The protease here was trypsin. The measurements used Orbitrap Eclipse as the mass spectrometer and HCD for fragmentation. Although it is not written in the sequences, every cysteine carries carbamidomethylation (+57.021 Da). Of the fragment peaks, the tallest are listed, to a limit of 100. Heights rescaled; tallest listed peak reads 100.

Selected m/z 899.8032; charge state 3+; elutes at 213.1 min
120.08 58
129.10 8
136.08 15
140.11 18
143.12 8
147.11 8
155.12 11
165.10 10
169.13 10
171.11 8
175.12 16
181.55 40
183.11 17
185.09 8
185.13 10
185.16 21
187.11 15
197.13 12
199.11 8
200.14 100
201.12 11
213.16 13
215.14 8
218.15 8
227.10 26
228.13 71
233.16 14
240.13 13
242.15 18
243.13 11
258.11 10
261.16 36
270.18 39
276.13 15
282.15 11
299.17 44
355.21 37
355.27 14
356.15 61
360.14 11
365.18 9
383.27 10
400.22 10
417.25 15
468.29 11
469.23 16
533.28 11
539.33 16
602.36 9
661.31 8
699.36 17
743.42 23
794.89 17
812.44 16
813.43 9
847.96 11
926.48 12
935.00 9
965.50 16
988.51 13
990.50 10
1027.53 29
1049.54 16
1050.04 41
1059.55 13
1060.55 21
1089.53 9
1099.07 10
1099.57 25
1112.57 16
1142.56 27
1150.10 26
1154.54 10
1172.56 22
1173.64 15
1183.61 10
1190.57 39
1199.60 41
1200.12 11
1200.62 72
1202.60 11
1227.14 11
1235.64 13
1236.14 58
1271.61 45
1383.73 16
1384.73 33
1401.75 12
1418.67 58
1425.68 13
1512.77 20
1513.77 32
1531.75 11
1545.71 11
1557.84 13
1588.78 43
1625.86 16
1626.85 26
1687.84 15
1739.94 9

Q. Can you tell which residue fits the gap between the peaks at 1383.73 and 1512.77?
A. The gap comes to 129.04. The residue that fits is glutamate (E), residue mass 129.04.

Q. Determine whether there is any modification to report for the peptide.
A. Yes, modified as follows: propionylation on K13.

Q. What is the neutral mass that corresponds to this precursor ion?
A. First m/z − 1.00728, then × 3: 2696.388 Da.

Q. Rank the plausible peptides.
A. NLATTVTEEILEK[+56.0262]SFSEFGKLER
Confidence: high, 90%

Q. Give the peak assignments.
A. 120.08 F immonium, 175.12 y1, 200.14 a2, 228.13 b2, 282.15 b3-NH3, 299.17 b3, 360.14 TEE internal, 400.22 b4, 417.25 y3, 602.36 y5, 813.43 y13²⁺, 965.50 y8, 990.50 y16-NH3²⁺, 1049.54 y17²⁺, 1099.07 y18²⁺, 1099.57 y18²⁺+i, 1112.57 y9, 1199.60 y10, 1200.12 y20²⁺, 1235.64 y21²⁺, 1383.73 y11, 1512.77 y12, 1513.77 y12+i, 1625.86 y13, 1626.85 y13+i

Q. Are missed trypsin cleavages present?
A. The number of missed sites is 1: after K20.

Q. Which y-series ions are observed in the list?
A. y1, y3, y5, y8, y9, y10, y11, y12, y13, y17, y18, y20 and y21.

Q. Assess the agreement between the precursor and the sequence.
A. The computed m/z is 899.8042; the error is therefore -1.2 ppm.